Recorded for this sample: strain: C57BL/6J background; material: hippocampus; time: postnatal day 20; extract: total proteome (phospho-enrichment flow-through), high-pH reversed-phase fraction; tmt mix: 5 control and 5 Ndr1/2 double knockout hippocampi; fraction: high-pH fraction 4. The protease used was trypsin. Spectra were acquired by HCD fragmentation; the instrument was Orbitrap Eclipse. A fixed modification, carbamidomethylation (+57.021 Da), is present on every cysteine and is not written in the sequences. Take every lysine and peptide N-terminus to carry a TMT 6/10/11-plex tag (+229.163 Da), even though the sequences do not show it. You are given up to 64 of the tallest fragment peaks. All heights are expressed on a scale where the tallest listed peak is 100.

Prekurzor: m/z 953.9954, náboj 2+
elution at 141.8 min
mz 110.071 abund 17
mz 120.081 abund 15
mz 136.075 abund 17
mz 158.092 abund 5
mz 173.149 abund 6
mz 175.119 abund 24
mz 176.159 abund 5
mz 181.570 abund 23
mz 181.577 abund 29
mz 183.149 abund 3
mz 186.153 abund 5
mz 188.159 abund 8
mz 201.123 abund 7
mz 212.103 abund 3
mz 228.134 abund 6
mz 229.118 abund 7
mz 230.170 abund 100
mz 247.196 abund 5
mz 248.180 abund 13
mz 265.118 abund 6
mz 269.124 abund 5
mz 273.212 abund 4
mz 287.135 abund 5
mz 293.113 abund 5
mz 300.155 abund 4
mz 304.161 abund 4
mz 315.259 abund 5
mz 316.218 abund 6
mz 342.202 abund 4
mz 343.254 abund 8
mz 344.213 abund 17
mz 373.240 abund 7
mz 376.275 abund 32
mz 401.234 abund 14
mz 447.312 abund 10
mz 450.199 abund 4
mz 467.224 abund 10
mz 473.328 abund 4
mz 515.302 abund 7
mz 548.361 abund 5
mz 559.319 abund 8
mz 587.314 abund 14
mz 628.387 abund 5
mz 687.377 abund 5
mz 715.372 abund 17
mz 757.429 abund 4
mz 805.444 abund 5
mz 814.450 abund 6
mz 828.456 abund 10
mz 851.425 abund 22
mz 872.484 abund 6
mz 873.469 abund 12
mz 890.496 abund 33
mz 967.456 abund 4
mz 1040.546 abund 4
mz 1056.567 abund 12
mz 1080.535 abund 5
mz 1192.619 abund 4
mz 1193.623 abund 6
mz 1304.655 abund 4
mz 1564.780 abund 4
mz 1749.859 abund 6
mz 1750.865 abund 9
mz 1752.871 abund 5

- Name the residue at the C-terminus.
  R = arginine.

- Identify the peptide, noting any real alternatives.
  NGWQLIDLAAEYER
Assignment confidence: confident, 99%
Alternative assignments: none

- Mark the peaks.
  136.075 is immonium Y; 158.092 is y1-NH3; 175.119 is y1; 230.170 is cleaved tag; 287.135 is y2-NH3; 300.155 is internal-DLA; 304.161 is y2; 316.218 is a1; 342.202 is internal-LID; 344.213 is b1; 373.240 is a2; 401.234 is b2; 450.199 is y3-NH3; 467.224 is y3; 559.319 is a3; 587.314 is b3; 687.377 is a4; 715.372 is b4; 828.456 is b5; 851.425 is y7; 1056.567 is b7; 1192.619 is y10; 1193.623 is y10 13C

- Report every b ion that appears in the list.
  b1, b2, b3, b4, b5 and b7.

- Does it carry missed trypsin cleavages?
  None present.